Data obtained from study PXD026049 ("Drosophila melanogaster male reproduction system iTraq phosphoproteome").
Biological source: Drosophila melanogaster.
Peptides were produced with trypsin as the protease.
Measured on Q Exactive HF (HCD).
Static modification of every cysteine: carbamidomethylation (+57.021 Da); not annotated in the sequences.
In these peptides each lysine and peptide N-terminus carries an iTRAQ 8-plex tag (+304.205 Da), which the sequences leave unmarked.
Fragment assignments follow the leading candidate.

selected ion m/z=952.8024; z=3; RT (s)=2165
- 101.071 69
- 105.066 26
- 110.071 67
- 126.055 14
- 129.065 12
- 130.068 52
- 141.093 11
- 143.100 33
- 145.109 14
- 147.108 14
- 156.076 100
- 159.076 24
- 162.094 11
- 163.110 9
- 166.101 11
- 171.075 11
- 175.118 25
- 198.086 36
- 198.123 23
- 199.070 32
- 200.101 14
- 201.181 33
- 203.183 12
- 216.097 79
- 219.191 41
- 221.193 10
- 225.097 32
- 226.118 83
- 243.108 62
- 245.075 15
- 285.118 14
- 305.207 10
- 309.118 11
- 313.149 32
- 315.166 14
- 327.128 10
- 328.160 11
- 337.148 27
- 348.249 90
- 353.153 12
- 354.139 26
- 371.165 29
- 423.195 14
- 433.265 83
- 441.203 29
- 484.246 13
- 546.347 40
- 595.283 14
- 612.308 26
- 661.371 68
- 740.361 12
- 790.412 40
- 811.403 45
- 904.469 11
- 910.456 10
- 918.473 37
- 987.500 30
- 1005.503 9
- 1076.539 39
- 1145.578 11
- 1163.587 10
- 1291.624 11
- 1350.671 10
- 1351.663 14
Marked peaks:
y1: 156.076
y2: 243.108
y3: 371.165
y4: 484.246
y5: 612.308
y6: 740.361
y7: 811.403
y8: 910.456
y12: 1350.671
b1: 433.265
b2: 546.347
b3: 661.371
b4: 790.412
b5: 918.473
b6: 1005.503
b7: 1076.539
b8: 1163.587
b9: 1291.624
y2-H2O: 225.097
y3-H2O: 353.153
y3-NH3: 354.139
y5-NH3: 595.283
b6-H2O: 987.500
b8-H2O: 1145.578
int. SA: 159.076
int. QS-H2O: 198.086
int. QP-CO: 198.123
int. AQ: 200.101
int. QS: 216.097
int. QP: 226.118
int. DE: 245.075
int. SQP: 313.149
int. AQQ: 328.160
int. QSQP: 441.203
imm. Q: 101.071
imm. H: 110.071
whole tag: 305.207
y12 13C: 1351.663
Top candidate: QLDEQSASQSQPQSQVAQQIQSH, 0.99
Modifications: only the fixed ones; Calculated mass: 2855.3952 Da; Protein match: Accessory gland protein Acp36DE (Acp36DE, Q9V3R1); Location: 415-437; Measured neutral mass: 2855.385 Da; Cleavage: one end was not made by the enzyme; Order taken from the database: S10-Q11, P12-Q15